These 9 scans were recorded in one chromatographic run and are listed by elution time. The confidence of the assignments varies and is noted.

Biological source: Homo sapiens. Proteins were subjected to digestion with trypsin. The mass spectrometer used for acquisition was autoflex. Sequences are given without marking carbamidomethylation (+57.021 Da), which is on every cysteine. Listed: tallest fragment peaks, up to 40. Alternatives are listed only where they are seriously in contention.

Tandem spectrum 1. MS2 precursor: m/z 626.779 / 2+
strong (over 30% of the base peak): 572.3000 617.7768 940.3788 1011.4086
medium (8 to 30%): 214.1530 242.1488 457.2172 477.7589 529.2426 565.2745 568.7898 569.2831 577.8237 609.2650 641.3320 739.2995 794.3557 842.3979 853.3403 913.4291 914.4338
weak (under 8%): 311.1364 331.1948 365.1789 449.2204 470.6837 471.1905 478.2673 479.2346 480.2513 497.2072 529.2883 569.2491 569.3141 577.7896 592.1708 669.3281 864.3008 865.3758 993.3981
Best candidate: QIASNS(ph)PGSSPK (0.99)
Theoretical neutral mass: 1251.5496 Da
Protein: Protein TANC1 (TANC1, Q9C0D5)
Measured neutral mass: 1251.543 Da
Peaks accounted for: a2 (214.1530), b2 (242.1488), y3 (331.1948), y10-H3PO4++ (457.2172), y9++ (470.6837), y10-H2O++ (497.2072), y6 (572.3000), p-H3PO4++ (577.7896), p-H2O++ (617.7768), y7 (739.2995), y9-H3PO4 (842.3979), y8 (853.3403), y10-H3PO4 (913.4291), y9 (940.3788), y10-H2O (993.3981), y10 (1011.4086)

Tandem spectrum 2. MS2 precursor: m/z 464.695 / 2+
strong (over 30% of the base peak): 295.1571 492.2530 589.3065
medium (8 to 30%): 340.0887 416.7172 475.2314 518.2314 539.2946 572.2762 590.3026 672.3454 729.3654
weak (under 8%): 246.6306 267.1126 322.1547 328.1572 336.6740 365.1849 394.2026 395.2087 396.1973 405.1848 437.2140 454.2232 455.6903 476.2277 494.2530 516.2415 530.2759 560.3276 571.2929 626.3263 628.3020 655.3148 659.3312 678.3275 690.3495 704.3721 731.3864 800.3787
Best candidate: TGT(ph)PPGYR (0.95)
Theoretical neutral mass: 927.3851 Da
Protein: Atrophin-1 (ATN1, P54259)
Measured neutral mass: 927.375 Da
Peaks accounted for: y4++ (246.6306), y5++ (295.1571), y6-H3PO4++ (336.6740), b3 (340.0887), y7-H3PO4++ (365.1849), p-H2O++ (455.6903), y4-NH3 (475.2314), y4 (492.2530), y5-NH3 (572.2762), y5 (589.3065), y6-H3PO4 (672.3454), y7-H3PO4 (729.3654)

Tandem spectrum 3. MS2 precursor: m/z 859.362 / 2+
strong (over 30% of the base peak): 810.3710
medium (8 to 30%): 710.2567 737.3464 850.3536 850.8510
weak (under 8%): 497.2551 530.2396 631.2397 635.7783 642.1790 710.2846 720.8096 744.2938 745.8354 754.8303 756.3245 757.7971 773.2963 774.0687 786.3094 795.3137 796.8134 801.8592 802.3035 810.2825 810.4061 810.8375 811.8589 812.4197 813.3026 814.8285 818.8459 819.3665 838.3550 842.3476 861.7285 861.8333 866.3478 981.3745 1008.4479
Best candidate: RRDS(ph)DGVDGFEAEGK (0.90)
Theoretical neutral mass: 1716.7105 Da
Protein: Zinc finger RNA-binding protein (ZFR, Q96KR1)
Measured neutral mass: 1716.709 Da
Peaks accounted for: b4-H3PO4 (497.2551), b5 (710.2567), y7 (737.3464), b13++ (757.7971), b14++ (786.3094), p-H3PO4++ (810.3710), a7 (838.3550), p-H2O++ (850.3536), p-NH3++ (850.8510), b7 (866.3478), b8 (981.3745), y10 (1008.4479)

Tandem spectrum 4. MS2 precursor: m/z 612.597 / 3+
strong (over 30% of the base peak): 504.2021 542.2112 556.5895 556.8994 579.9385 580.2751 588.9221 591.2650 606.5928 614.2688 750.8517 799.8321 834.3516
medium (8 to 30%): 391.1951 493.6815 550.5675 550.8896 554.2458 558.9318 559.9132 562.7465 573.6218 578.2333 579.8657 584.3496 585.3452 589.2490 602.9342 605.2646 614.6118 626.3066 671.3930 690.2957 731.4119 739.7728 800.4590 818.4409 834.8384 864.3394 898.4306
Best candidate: APS(ph)HM(ox)SSSHSFPQLAR (0.40); else APSHM(ox)SSS(ph)HSFPQLAR (0.15); else APSHM(ox)SS(ph)SHSFPQLAR (0.15); else APSHM(ox)S(ph)SSHSFPQLAR (0.10); else something else (0.20)
Protein: Angiomotin-like protein 2 (AMOTL2, Q9Y2J4)
Measured neutral mass: 1834.769 Da
Peaks accounted for under the best match: b10-H3PO4++ (504.2021), p-H3PO4+++ (579.9385), p-H3PO4+++ M+1 (580.2751), y5 (584.3496), y15+++ (588.9221), p-CH4SO+++ (591.2650), p-H2O+++ (606.5928), b13-H3PO4++ (690.2957), y6 (731.4119), y13++ (750.8517), y14++ (834.3516)

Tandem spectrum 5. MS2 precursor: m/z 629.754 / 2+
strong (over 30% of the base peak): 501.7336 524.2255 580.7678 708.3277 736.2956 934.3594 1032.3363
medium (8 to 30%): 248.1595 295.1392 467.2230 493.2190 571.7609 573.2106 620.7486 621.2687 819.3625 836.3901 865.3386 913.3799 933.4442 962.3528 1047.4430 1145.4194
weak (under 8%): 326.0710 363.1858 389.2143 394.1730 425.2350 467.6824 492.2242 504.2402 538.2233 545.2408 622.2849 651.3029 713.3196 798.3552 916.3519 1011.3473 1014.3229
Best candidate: ASS(ph)PQGFDVDR (0.95)
Theoretical neutral mass: 1257.5027 Da
Protein: Annexin A13 (ANXA13, P27216)
Measured neutral mass: 1257.493 Da
Peaks accounted for: b3 (326.0710), y3 (389.2143), y8++ (467.2230), y9-H3PO4++ (501.7336), y4 (504.2402), y10-H3PO4++ (545.2408), p-H3PO4++ (580.7678), p-H2O++ (620.7486), y5 (651.3029), y6 (708.3277), y7-NH3 (819.3625), y7 (836.3901), y8 (933.4442)

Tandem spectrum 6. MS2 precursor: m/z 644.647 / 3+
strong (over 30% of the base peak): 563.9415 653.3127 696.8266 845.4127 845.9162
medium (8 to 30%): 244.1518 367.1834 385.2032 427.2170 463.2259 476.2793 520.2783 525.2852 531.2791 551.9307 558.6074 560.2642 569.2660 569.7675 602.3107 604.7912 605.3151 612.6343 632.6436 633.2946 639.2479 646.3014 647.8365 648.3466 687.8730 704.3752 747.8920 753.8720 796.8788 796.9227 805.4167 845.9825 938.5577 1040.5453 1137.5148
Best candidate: ELPSLSPAPDTGLS(ph)PSKR (0.80); else ELPSLSPAPDT(ph)GLSPSKR (0.10); else ELPSLSPAPDTGLSPS(ph)KR (0.05)
Protein: Phosphatidylinositol 4-kinase beta (PI4KB, Q9UBF8)
Measured neutral mass: 1930.919 Da
Peaks accounted for under the best match: y4++ (244.1518), int. PSLS (385.2032), b4 (427.2170), y8++ (463.2259), y10-H3PO4++ (520.2783), y10-H2O++ (560.2642), y16+++ (563.9415), y10++ (569.2660), y11++ (604.7912), y13-H3PO4++ (647.8365), y12++ (653.3127), y13++ (696.8266), y14-H3PO4++ (704.3752), y15-H3PO4++ (747.8920), y15++ (796.8788), y16++ (845.4127), y16++ M+1 (845.9162), y10 (1137.5148)

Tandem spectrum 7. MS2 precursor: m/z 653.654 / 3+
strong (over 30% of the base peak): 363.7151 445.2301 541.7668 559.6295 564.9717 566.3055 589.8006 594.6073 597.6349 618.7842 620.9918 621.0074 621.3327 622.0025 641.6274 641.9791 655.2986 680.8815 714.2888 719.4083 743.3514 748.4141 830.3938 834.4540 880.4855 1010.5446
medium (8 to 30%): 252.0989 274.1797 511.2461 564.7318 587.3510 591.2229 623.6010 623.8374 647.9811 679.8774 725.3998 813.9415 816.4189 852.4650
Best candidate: APS(ph)QHIFFVQHIEAVR (0.90)
Theoretical neutral mass: 1957.9564 Da
Protein: 1-phosphatidylinositol 4,5-bisphosphate phosphodiesterase delta-3 (PLCD3, Q8N3E9)
Measured neutral mass: 1957.940 Da
Peaks accounted for: y5 (587.3510), p-H3PO4+++ (621.0074), p-NH3+++ (647.9811), y11++ (679.8774), b6 (714.2888), b12++ (743.3514), y12++ (748.4141), y7-H2O (834.4540), y7 (852.4650)

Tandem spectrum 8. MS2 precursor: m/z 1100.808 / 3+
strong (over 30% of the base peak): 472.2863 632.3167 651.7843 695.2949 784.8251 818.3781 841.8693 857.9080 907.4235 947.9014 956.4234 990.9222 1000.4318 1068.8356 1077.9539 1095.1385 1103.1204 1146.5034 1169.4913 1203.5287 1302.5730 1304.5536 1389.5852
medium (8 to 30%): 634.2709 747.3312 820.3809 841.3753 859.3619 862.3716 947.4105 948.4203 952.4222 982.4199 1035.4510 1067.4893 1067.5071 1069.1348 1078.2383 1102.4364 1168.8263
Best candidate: KISS(ph)ESFSSLGSDYLETSPEEEGECPLSR (0.25); else KIS(ph)SESFSSLGSDYLETSPEEEGECPLSR (0.25); else KISSES(ph)FSSLGSDYLETSPEEEGECPLSR (0.20); else KISSESFS(ph)SLGSDYLETSPEEEGECPLSR (0.15); else something else (0.15)
Protein: Guanylate cyclase soluble subunit alpha-2 (GUCY1A2, P33402)
Measured neutral mass: 3299.402 Da
Peaks accounted for under the best match: y4 (472.2863), y5 (632.3167), y11++ (651.7843), y12++ (695.2949), b14++ (784.8251), y7 (818.3781), b15++ (841.3753), b15++ M+1 (841.8693), b7 (859.3619), b17-H3PO4++ (907.4235), y8 (947.4105), b17-NH3++ (947.9014), y16++ (948.4203), b17++ (956.4234), b18-H2O++ (990.9222), y19++ (1077.9539), p-NH3+++ (1095.1385), b10 (1146.5034), y21-NH3++ (1169.4913), b11 (1203.5287), y11 (1302.5730), y12 (1389.5852)

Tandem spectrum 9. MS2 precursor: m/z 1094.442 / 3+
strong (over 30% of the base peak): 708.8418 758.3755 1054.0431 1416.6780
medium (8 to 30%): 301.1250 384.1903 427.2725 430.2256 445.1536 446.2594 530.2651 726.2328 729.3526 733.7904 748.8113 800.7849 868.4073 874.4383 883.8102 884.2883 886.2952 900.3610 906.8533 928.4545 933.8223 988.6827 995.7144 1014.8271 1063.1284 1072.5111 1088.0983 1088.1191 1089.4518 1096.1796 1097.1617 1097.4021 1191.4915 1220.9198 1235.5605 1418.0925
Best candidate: TCNS(ph)PQNSTDS(ph)VSDIVPDSPFPGALGSDTR (0.15); else TCNS(ph)PQNS(ph)TDSVSDIVPDSPFPGALGSDTR (0.15); else TCNS(ph)PQNSTDSVS(ph)DIVPDSPFPGALGSDTR (0.10); else TCNS(ph)PQNST(ph)DSVSDIVPDSPFPGALGSDTR (0.05); else something else (0.55)
Measured neutral mass: 3280.304 Da
Peaks accounted for under the best match: b4-H3PO4 (445.1536), y14++ (708.8418), y15++ (758.3755), y14 (1416.6780)